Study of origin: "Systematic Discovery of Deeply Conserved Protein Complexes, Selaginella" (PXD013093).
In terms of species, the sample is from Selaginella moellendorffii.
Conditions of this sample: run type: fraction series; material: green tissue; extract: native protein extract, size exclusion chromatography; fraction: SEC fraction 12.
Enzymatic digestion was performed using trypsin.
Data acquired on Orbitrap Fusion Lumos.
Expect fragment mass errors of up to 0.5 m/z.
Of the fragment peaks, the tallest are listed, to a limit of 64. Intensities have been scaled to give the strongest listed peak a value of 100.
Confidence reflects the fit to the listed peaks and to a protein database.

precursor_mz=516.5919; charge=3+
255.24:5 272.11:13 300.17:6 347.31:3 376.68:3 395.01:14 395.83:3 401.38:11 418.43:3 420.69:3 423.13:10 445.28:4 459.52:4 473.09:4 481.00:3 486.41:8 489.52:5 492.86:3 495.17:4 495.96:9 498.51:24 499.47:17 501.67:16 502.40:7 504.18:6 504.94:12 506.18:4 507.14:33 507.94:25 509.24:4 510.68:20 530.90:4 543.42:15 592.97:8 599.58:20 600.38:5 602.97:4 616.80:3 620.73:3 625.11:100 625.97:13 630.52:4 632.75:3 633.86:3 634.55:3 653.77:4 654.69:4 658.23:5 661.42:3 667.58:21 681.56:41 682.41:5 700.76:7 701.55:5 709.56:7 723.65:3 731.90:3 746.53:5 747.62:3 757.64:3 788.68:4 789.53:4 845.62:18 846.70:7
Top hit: WLYNQGRPADAEK (almost certain)
Modifications: none | Formula: C69H102N20O21 | Calculated mass: 1546.7528 Da | Intensity explained: 33% | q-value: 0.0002 | Precursor neutral mass: 1546.754 Da | Order not fixed by the main ion series: Q5-D10, A11-K13
Fragment annotation:
mz,ion
347.31,y3
486.41,y9 2+
543.42,y10 2+
625.11,y11 2+
681.56,y12 2+
300.17,b2
272.11,a2
510.68,precursor-H2O 3+